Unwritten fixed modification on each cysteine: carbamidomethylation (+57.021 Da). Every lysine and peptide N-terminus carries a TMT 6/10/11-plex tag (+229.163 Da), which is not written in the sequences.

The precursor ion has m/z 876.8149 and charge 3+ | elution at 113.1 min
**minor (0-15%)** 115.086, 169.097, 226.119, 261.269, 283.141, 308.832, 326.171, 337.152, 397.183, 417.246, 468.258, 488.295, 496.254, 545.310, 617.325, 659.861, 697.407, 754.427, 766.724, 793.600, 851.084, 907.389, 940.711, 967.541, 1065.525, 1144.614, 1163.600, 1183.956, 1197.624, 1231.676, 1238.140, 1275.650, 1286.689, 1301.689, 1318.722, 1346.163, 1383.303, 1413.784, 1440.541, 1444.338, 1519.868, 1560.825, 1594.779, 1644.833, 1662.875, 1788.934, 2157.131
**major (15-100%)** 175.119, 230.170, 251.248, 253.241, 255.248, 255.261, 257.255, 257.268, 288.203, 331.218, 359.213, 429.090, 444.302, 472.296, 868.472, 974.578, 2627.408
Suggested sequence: EIPQGNVTEISAADKAEELR, 0.99
Modified residues: only the fixed ones
Mass error: +2.2 ppm
Bond coverage: 15 of 19
Order not shown by the fragments: P3-Q4, T8-E9, A16-E17
Assignments: 175.12 (y1), 288.20 (y2), 417.25 (y3), 617.33 (y5), 974.58 (y6), 545.31 (y7++), 1231.68 (y9), 1318.72 (y10), 659.86 (y10++), 2157.13 (y18), 359.21 (b1), 472.30 (b2), 697.41 (b4), 754.43 (b5), 868.47 (b6), 967.54 (b7), 1197.62 (b9), 1301.69 (y10-NH3), 1413.78 (y11-H2O), 331.22 (a1), 444.30 (a2), 226.12 (int PQ), 283.14 (int PQG), 397.18 (int PQGN), 496.25 (int PQGNV), 230.17 (tag ion)

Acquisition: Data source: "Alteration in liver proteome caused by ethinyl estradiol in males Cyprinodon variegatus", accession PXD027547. Sampled organism(s): Cyprinodon variegatus. Recorded for this sample: run type: fraction series; material: liver; sex: male; TMT mix: 5 ethinyl estradiol 100 ng/L pools and 5 solvent control (DMSO) pools; time: 7 days exposure. Protein digestion was performed with trypsin. Instrument = LTQ Orbitrap Elite.